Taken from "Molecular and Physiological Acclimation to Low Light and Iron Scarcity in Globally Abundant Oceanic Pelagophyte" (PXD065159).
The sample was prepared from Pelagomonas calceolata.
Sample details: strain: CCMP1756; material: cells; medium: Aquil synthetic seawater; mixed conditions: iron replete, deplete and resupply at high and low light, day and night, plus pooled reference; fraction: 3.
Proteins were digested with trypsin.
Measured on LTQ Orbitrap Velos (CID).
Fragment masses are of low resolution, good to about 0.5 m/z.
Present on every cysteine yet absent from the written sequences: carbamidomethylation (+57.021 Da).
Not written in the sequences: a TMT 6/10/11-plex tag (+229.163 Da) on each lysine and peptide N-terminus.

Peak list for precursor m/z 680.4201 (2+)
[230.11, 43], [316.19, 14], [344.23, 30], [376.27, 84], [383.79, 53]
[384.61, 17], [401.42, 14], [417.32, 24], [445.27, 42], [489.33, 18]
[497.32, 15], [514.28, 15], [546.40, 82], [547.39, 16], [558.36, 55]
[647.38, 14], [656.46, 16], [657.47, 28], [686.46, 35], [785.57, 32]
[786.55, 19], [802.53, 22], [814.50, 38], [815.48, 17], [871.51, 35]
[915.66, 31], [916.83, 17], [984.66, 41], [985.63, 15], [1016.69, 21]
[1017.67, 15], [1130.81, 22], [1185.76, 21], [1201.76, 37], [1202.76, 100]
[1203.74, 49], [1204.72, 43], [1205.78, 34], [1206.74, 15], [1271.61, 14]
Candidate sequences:
* NTLQQGIK, probability 0.99
Cleavages seen: 7 of 7 | Observed mass: 1358.826 Da
Ions assigned: 316.19 (a1) | 344.23 (b1) | 376.27 (y1) | 417.32 (a2) | 445.27 (b2) | 489.33 (y2) | 546.40 (y3) | 547.39 (y3 isotope) | 558.36 (b3) | 656.46 (y4-H2O) | 657.47 (y4-NH3) | 686.46 (b4) | 802.53 (y5) | 814.50 (b5) | 815.48 (b5 isotope) | 871.51 (b6) | 915.66 (y6) | 916.83 (y6 isotope) | 984.66 (b7) | 985.63 (b7 isotope) | 1016.69 (y7) | 1017.67 (y7 isotope)